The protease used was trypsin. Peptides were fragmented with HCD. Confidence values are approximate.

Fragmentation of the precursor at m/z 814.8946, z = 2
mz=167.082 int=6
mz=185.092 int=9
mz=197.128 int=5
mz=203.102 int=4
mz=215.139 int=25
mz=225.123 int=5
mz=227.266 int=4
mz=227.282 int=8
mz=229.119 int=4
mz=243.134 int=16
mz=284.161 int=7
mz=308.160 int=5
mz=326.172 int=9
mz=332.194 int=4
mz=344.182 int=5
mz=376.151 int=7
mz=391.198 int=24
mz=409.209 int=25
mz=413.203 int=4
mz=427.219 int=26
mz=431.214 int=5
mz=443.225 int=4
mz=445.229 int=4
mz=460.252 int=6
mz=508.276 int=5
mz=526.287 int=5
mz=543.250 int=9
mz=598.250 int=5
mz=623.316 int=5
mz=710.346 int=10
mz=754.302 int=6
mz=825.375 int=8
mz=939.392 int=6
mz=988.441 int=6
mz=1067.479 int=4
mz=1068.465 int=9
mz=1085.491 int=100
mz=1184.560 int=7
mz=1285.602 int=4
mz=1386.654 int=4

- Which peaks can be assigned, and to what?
  y3 (332.194), y4 (460.252), y5 (623.316), y6 (710.346), y7 (825.375), y8 (988.441), y9 (1085.491), y9++ (543.250), y10 (1184.560), y11 (1285.602), y12 (1386.654), b2 (243.134), b3 (344.182), b4 (445.229), y4-NH3 (443.225), y9-H2O (1067.479), y9-NH3 (1068.465), b2-H2O (225.123), b3-H2O (326.172), b4-H2O (427.219), b5-H2O (526.287), a2 (215.139), int TT-H2O (185.092), int VP (197.128), int TT (203.102), int PYD (376.151), int PYDSYQ (754.302)

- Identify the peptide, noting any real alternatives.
  EITTVPYDSYQNAK 99%